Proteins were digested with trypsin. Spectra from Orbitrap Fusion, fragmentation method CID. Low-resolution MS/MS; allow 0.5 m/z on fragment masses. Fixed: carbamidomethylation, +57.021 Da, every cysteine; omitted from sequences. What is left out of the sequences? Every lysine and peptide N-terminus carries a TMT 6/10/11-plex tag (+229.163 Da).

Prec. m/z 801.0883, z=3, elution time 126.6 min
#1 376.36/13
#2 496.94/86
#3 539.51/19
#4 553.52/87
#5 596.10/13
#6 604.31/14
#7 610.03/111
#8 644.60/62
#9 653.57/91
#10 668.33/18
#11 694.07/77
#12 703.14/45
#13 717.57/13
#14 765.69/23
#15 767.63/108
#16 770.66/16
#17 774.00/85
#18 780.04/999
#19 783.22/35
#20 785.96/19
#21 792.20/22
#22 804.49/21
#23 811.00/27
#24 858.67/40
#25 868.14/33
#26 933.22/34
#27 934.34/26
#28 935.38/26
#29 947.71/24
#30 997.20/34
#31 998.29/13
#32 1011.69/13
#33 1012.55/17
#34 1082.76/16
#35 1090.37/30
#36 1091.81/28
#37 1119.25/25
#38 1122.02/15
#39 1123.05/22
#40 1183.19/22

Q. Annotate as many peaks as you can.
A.
y7: 868.14
y8 +E: 997.20
y10 +SV: 1183.19
b4^2: 496.94
b5^2 +I: 553.52
b6^2 +L: 610.03
b7^2 +S: 653.57
b9^2 +VE: 767.63
b10^2 +S: 811.00
y8+i: 998.29

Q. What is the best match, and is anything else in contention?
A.
1) EKFEILSVESLCEGM(+15.99)R (99%)

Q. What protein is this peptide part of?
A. Protein RRP5 homolog (PDCD11, Q14690), residues 70 to 85.

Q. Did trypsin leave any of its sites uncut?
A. Cleavage was missed after K2, for a total of 1.